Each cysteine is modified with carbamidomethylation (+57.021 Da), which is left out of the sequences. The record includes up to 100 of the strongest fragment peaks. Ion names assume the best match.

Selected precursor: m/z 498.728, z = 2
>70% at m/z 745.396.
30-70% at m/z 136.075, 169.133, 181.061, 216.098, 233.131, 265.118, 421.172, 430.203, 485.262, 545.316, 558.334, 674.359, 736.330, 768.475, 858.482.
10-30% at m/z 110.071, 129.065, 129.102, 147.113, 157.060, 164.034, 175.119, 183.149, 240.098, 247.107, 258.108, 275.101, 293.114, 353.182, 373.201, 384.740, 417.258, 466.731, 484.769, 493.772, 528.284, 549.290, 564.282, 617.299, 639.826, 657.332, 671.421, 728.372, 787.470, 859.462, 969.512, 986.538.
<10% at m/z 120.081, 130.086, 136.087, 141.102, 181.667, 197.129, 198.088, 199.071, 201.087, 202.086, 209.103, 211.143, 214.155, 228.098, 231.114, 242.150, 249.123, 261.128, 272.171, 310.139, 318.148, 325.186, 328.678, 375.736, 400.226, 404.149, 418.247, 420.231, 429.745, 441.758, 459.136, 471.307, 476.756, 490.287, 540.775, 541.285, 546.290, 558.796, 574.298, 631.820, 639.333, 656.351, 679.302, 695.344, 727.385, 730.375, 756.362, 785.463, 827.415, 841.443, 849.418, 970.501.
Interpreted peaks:
- y1, 147.113
- y3, 420.231
- y5, 564.282
- y6, 679.302
- y7, 736.330
- y8, 849.418
- b2, 261.128
- b3, 318.148
- y1-H2O, 129.102
- y1-NH3, 130.086
- b2-CH4SO, 197.129
- a2, 233.131
- prec-CH4SO++, 466.731
Leading candidate: M[Oxidation]IGDGSCLK, fairly high
Modifications: oxidation on M1 | Calculated mass: 995.4416 Da | Share of listed intensity explained: 15% | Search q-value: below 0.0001 | Protein match: Replicative DNA helicase DnaB (dnaB, P9WMR3) | Species: Mycobacterium tuberculosis | Residues whose order the peaks leave open: G5-S6, C7-L8
Likely also present: SQYEQLAEQNRK/3 at m/z 498.58, with b2 216.098, y3 417.258, y4 545.316, y5 674.359, y6 745.396, y7 858.482, y8 986.538

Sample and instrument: Sample origin: Mycobacterium tuberculosis H37Rv. The peptides come from proteins digested with trypsin. Analysis was carried out on Orbitrap Eclipse.